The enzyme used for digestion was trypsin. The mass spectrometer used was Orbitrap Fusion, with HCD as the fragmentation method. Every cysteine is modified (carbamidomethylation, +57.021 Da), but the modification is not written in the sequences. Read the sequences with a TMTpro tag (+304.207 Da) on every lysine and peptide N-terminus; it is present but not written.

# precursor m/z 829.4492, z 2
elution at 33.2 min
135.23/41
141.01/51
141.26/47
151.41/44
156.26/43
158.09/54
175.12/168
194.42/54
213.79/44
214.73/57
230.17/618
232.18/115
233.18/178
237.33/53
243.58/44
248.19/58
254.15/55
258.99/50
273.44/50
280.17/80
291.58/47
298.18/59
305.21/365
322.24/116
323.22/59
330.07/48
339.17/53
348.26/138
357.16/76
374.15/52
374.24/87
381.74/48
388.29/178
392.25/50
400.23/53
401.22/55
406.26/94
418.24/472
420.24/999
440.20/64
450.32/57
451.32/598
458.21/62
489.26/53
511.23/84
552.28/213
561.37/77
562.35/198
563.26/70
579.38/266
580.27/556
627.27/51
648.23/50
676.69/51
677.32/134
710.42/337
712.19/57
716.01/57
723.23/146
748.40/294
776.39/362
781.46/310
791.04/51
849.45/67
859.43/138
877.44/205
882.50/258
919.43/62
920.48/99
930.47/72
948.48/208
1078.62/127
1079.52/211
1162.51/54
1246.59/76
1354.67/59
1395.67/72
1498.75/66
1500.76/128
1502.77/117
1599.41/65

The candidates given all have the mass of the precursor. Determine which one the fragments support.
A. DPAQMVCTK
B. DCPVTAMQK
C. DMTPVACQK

Candidate B: DCPVTAMQK.

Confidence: secure, 99%
Peak identities:
internal PVT-H2O	280.17
internal PVT	298.18
tag ion	305.21
internal CPV	357.16
a1	392.25
b1	420.24
y1	451.32
internal CPVT	458.21
a2	552.28
y2-H2O	561.37
y2-NH3	562.35
y2	579.38
b2	580.27
b3	677.32
y3	710.42
a4	748.40
b4	776.39
y4	781.46
a5	849.45
b5-H2O	859.43
b5	877.44
y5	882.50
a6	920.48
b6-H2O	930.47
b6	948.48
y7	1078.62
b7	1079.52